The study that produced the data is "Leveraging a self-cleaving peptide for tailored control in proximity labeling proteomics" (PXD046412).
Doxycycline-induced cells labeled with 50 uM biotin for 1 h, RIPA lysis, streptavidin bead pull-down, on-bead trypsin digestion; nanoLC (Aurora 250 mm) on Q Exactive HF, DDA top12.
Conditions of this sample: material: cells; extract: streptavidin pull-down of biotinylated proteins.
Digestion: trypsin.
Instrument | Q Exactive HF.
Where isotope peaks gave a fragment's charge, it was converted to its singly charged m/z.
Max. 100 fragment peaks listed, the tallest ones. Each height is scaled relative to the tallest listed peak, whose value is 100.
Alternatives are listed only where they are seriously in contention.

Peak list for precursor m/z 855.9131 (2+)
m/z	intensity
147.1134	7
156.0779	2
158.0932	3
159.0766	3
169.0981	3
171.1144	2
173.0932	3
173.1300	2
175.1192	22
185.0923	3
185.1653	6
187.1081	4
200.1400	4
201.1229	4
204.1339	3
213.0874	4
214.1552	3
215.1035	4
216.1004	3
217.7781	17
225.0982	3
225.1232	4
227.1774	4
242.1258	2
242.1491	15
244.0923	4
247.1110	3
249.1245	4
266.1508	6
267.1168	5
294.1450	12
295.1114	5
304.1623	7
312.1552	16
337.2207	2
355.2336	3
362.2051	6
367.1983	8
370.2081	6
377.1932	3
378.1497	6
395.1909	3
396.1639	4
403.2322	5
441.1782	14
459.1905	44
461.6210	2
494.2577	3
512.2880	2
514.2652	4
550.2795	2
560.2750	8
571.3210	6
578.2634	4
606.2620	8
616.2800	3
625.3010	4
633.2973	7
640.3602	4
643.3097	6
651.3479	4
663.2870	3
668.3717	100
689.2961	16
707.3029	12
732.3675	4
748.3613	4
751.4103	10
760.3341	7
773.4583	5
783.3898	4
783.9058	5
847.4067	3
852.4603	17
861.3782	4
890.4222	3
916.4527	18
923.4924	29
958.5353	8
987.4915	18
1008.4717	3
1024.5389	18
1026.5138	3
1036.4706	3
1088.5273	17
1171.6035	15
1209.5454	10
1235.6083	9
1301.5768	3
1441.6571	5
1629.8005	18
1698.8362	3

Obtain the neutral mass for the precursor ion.
Mass (neutral) 1709.812 Da, computed as (m/z − 1.00728) × 2.

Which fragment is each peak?
ion	m/z
y1+ +R	175.12
y2+ +E	304.16
y3+ +V	403.23
y5+ +PA	571.32
y6+ +P	668.37
y8+ +TM(+15.99)	916.45
y9+ +A	987.49
y10+ +T	1088.53
y11+ +F	1235.61
y1-NH3+	158.09
y6-NH3+	651.35
y7-CH4SO+	751.41
y8-CH4SO+	852.46
y9-CH4SO+	923.49
y10-CH4SO+	1024.54
y11-CH4SO+	1171.60
b2-NH3+	213.09
b3-NH3+	312.16
b4-NH3+	459.19
b5-NH3+	606.26
b6-NH3+	707.30
prec-NH3++	847.41
int PA	169.10
int AV	171.11
int TA	173.09
int TV-CO	173.13
int TV	201.12
int VM(+15.99)	247.11
int FT	249.12
int PPA	266.15
int M(+15.99)F-CO	267.12
int M(+15.99)F	295.11
int PPAVE	494.26

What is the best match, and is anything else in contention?
QTVM(+15.99)FTATM(+15.99)PPAVER, high, 99%

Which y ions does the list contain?
y1, y2, y3, y5, y6, y8, y9, y10 and y11.